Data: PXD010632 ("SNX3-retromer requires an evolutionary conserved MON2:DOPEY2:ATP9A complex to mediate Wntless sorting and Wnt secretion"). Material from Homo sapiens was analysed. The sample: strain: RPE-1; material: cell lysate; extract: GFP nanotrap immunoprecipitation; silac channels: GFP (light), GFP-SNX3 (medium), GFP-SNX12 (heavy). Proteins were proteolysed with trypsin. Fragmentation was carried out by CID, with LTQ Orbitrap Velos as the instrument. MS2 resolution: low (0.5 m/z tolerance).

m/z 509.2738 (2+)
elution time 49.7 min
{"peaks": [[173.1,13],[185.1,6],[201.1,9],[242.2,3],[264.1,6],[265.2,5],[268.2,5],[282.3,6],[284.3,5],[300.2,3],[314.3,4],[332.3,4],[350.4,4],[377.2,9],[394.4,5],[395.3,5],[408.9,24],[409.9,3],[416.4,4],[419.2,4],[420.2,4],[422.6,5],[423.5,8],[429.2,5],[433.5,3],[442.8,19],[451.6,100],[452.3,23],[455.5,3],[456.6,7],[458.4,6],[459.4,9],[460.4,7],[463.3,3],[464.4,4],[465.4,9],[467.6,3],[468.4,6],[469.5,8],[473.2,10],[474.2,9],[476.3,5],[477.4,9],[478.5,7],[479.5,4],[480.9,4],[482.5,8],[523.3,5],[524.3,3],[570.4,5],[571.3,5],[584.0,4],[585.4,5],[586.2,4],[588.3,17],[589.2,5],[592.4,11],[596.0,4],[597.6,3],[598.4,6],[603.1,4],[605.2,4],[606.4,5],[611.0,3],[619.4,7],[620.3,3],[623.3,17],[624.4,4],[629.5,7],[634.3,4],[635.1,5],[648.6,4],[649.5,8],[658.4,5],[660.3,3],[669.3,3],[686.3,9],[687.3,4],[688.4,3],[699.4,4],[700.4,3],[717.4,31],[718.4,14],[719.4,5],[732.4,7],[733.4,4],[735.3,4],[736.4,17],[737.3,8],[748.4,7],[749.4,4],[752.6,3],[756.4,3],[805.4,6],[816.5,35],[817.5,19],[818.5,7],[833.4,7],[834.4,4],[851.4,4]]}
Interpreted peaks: y1 = 185.1; y2 = 332.3; y4 = 623.3; y5 = 736.4; y6^2 = 451.6; b2 = 282.3; b3 = 395.3; b4 = 523.3; b5 = 686.3; b6 = 833.4; b2-H2O = 264.1; b3-H2O = 377.2; b5-NH3 = 669.3; b6-NH3 = 816.5; y4 13C = 624.4; b5 13C = 687.3; y5 13C = 737.3; b6-NH3 13C = 817.5; b6 13C = 834.4
Matches: {"DR[Label:13C(6)15N(4)]LQYFR[Label:13C(6)15N(4)]": "confident"}
Mods: a heavy SILAC label on R2 and a heavy SILAC label on R7 | Chemical formula: C33[13C]12H68N6[15N]8O12 | Mass error: +2.4 ppm | Share of listed intensity explained: 34% | From protein: Ras GTPase-activating-like protein IQGAP1 (IQGAP1, P46940) | Residues: 827-833 | Organism: Homo sapiens